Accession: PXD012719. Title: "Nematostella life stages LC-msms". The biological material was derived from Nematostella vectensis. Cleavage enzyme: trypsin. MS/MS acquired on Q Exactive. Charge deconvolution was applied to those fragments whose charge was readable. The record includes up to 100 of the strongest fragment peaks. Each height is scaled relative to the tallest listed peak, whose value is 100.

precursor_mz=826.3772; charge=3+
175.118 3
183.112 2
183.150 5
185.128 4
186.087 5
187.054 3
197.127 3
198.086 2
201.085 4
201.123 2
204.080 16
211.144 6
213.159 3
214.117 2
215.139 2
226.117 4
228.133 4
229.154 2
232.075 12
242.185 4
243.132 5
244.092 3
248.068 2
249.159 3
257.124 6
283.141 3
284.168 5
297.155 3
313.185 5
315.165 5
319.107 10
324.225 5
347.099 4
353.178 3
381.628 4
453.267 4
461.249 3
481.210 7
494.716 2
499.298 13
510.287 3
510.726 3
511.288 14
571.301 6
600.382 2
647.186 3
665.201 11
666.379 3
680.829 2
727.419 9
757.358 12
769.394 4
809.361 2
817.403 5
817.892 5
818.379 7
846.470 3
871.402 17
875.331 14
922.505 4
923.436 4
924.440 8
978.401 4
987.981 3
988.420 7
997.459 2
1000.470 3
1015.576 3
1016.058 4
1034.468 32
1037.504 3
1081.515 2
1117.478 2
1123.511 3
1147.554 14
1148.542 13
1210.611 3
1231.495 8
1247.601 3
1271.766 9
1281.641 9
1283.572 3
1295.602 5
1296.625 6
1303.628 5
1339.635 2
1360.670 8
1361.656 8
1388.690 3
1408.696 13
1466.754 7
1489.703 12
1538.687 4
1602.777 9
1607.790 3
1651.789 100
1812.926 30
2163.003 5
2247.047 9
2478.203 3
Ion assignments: y2 (284.168), y4 (571.301), y6 (757.358), y7 (871.402), y8 (1034.468), y9 (1147.554), y11 (1303.628), y12 (1360.670), y12(2+) (680.829), y13 (1489.703), y14 (1602.777), y16 (1812.926), y20(2+) (1123.511), b2 (232.075), b3 (319.107), b6 (665.201), b8 (875.331), b9 (988.420), b10 (1117.478), b12 (1231.495), b6-18 (647.186), a2 (204.080), int GGV (214.117), int EGG (244.092), int PLL (324.225), int C[Carbamidomethyl]GE (347.099), int EPLL (453.267)
Candidate sequences: {"C[Carbamidomethyl]ASC[Carbamidomethyl]GEPLLEGGVLYNGETWHK": "99%"}
Mods: carbamidomethylation on C1 and carbamidomethylation on C4; Precursor mass error: -2.2 ppm; Explained intensity: 38%; From protein: Uncharacterized protein (NEMVEDRAFT_v1g105385, A7S5D2); Residues: 416-437; Taxon: Nematostella vectensis; Precursor neutral mass: 2476.110 Da